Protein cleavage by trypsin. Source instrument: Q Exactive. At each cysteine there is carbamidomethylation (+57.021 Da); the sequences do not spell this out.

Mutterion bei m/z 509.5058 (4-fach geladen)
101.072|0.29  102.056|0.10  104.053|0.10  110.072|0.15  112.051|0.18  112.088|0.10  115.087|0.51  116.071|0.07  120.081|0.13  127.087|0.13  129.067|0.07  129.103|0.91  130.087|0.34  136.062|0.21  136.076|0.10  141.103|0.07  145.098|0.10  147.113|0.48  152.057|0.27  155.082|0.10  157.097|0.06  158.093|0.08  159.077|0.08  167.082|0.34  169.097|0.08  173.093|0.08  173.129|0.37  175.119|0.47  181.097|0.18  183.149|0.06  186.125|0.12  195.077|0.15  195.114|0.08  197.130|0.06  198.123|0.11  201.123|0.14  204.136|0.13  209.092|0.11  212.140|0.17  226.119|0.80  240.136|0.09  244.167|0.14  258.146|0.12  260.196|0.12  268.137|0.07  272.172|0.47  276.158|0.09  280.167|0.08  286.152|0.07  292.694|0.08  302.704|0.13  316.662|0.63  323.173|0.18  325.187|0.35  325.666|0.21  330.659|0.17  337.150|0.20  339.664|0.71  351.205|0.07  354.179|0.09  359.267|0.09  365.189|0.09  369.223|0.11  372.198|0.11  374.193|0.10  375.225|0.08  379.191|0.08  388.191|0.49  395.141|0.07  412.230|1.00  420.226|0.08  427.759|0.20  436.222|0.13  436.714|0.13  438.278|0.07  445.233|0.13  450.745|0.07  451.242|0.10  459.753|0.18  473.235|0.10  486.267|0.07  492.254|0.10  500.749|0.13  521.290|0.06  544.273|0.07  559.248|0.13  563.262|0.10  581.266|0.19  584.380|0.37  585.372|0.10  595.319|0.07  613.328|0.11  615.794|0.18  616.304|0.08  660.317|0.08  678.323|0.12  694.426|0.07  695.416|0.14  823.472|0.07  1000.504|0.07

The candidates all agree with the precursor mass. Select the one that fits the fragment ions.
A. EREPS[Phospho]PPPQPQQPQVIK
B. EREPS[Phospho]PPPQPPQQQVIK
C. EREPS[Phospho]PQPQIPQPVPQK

A (EREPS[Phospho]PPPQPQQPQVIK).

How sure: high, 99%
Peaks accounted for: 101.072 immonium Q, 102.056 a1, 112.088 immonium R-NH3, 129.103 y1-H2O, 130.087 y1-NH3, 147.113 y1, 244.167 y4++, 260.196 y2, 286.152 b2, 292.694 y5++, 323.173 internal PPQ, 325.187 internal PQV, 339.664 b6-H3PO4++, 354.179 internal QPQ, 359.267 y3, 388.191 b7-H3PO4++, 420.226 internal PPPQ, 436.714 b8-H3PO4++, 500.749 b9-H3PO4++, 581.266 b5-H3PO4, 584.380 y5, 678.323 b6-H3PO4, 695.416 y6-NH3, 823.472 y7-NH3